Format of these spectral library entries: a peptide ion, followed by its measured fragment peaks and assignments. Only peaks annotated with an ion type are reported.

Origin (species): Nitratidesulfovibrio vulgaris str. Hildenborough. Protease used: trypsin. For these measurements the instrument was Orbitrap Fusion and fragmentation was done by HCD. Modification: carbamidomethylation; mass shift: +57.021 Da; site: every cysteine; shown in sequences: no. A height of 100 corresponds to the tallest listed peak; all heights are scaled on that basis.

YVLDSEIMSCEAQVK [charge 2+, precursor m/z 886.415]
129.10 4 y1-H2O
136.08 44 Y immonium
147.11 5 y1
217.08 4 internal-SE
229.12 5 internal-LD
235.15 100 a2
263.14 75 b2
298.14 4 internal-LDS-H2O
314.10 5 internal-DSE-H2O
316.15 7 internal-LDS
330.17 4 internal-SEI
332.11 4 internal-DSE
374.24 5 y3
445.20 14 internal-LDSE
445.28 14 y4
491.25 4 b4
689.32 6 b6-H2O
707.33 4 b6
734.35 21 y6
821.39 44 y7
952.43 61 y8
1065.51 36 y9
1194.55 7 y10
1281.58 21 y11
1396.61 13 y12
1509.70 15 y13
Est. probability: 0.99

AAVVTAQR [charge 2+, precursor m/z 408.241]
101.07 34 Q immonium
115.09 30 a2
143.08 23 b2
158.09 13 y1-NH3
175.12 100 y1
242.15 24 b3
286.15 13 y2-NH3
374.22 15 y3
458.24 5 y4-NH3
475.26 80 y4
574.34 72 y5
673.40 32 y6
Est. probability: 0.98

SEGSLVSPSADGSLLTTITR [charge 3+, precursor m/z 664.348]
175.12 11 y1
217.08 13 b2
258.15 9 internal-GSL
274.11 9 b3
343.12 9 b4-H2O
371.16 9 internal-PSAD
389.25 11 y3
474.22 9 b5
490.30 28 y4
515.21 8 internal-PSADGS
573.29 10 b6
591.35 100 y5
666.37 9 y13^2
704.43 92 y6
817.52 13 y7
961.57 28 y9
1156.51 29 b13-H2O
Est. probability: 0.99

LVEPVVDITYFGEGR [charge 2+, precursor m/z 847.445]
185.17 49 a2
213.16 46 b2
411.23 11 internal-PVVD
418.21 9 y4
565.28 8 y5
676.85 10 y12^2
728.34 31 y6
829.39 45 y7
942.47 34 y8
1057.50 100 y9
1156.57 66 y10
1352.69 80 y12
Est. probability: 0.99

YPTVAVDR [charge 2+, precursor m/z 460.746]
136.08 60 Y immonium
143.12 2 internal-VA-CO
171.11 19 internal-VA
173.13 20 internal-TV-CO
175.12 31 y1
181.10 10 internal-PT-H2O
199.11 19 internal-PT
201.12 8 internal-TV
233.13 17 a2
261.12 11 b2
272.16 3 internal-TVA
273.12 7 y2-NH3
280.17 7 y5^2
290.15 4 y2
298.18 2 internal-PTV
344.16 2 b3-H2O
362.17 2 b3
369.21 3 internal-PTVA
372.19 3 y3-NH3
379.22 30 y7^2
389.22 14 y3
443.23 2 b4-H2O
559.32 62 y5
642.36 7 y6-H2O
660.37 100 y6
757.42 36 y7
Est. probability: 0.99